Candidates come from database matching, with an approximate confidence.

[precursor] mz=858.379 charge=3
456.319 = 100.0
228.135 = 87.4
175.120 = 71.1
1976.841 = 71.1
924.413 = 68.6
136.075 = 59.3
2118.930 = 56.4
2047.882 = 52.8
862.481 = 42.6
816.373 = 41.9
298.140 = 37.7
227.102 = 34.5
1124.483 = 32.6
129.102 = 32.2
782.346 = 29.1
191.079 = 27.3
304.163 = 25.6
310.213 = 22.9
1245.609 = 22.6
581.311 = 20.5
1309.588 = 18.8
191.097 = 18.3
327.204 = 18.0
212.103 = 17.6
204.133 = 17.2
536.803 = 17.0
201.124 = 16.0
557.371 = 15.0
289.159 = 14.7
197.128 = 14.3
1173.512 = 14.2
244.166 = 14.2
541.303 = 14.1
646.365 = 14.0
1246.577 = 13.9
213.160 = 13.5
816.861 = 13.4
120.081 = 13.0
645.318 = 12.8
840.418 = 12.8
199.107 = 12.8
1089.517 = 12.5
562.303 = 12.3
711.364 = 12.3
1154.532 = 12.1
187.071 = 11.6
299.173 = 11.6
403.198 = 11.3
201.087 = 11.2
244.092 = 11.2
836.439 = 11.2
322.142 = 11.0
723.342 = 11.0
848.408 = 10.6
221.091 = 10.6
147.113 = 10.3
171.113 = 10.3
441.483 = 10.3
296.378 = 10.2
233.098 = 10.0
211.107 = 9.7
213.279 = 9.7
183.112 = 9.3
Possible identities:
#1 DLPEAAETDGEEEAGEREEAAGAAR: 0.90
Modifications: none | Molecular formula: C102H161N31O47 | Monoisotopic mass: 2572.1161 Da | Matched intensity: 33% | Bond coverage: 9 of 24 | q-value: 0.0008 | Protein's organism: Streptomyces rimosus | Residues the ladder does not order: D1-L2, T8-D9, G10-E11, E12-A24
Ion assignments:
| m/z | ion |
|---|---|
| 175.120 | y1 |
| 1976.841 | y19 |
| 924.413 | y18 2+ |
| 2118.930 | y21 |
| 2047.882 | y20 |
| 816.373 | y16 2+ |
| 298.140 | int PEA |
| 1124.483 | y22 2+ |
| 782.346 | y23 3+ |
| 201.124 | a2 |
| 723.342 | y14 2+ |
| 211.107 | b2-H2O |

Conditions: The analysed material came from Streptomyces rimosus subsp. rimosus. Experimental condition: material: cells. Proteolysis: trypsin. Run on Q Exactive HF. Fragment peaks have been charge-reduced to 1+ wherever their charge could be determined.